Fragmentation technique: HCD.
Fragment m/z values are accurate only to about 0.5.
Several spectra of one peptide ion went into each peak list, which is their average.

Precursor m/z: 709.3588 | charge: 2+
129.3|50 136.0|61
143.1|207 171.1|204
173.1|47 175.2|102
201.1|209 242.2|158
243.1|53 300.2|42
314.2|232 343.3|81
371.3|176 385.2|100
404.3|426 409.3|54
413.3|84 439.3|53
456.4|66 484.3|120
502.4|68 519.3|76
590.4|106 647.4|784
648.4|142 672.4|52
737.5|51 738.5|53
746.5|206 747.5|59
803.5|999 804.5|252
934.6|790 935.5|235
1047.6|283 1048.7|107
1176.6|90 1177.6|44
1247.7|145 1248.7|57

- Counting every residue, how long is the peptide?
  15 residues in total.

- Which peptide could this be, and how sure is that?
  - AVAELMGVGADGTAR (0.99)

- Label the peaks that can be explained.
  y9 803.5 | y10 934.6 | y7 647.4 | y4 404.3 | y11 1047.6 | y9 M+1 804.5 | y10 M+1 935.5 | a2 143.1 | y8 746.5 | b2 171.1 | b4 371.3 | b3 242.2 | y13 1247.7 | y7 M+1 648.4 | b5 484.3 | y11 M+1 1048.7 | y6 590.4 | y1 175.2 | y12 1176.6 | a4 343.3 | y5 519.3 | y5-17 502.4 | a5 456.4 | y8 M+1 747.5 | y13 M+1 1248.7 | b7 672.4 | y12 M+1 1177.6